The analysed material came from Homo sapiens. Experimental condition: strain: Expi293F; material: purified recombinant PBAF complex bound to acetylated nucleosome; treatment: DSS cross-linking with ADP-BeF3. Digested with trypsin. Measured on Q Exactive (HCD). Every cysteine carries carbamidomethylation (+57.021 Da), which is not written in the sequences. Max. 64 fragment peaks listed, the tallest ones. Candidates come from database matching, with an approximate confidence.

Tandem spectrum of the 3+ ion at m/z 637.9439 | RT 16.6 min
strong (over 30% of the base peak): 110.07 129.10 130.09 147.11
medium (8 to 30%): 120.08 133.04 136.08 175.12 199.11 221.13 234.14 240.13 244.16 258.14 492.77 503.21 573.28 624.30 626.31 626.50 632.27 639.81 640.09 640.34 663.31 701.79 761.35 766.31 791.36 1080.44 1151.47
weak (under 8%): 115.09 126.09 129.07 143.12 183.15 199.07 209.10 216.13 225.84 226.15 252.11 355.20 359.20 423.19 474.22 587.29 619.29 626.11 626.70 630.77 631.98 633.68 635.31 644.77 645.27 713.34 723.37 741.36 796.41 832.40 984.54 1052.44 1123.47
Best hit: TFREEQCEAHNEFSK, confident
PTMs: only the fixed ones
Elemental formula: C80H118N24O29S
Precursor mass error: -6.2 ppm
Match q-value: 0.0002
Taxon: Homo sapiens
Order not shown by the fragments: T1-R3, C7-E8
Annotation: y_1 147.11, y_2 234.14, y_5 624.30, y_6 761.35, y_7 832.40, y_12 3+ 503.21, b_5 663.31, b_6 791.36, b_8 1080.44, b_9 1151.47, b_10 2+ 644.77, b_11 2+ 701.79, b_12 2+ 766.31, y_1-H2O 129.10, y_1-NH3 130.09, y_2-H2O 216.13, a_2 221.13, a_5 635.31, a_8 1052.44, a_9 1123.47, prec-NH3 3+ 632.27, imm(H) 110.07, imm(F) 120.08, imm(C(cam)) 133.04, b_10 2+ iso1 645.27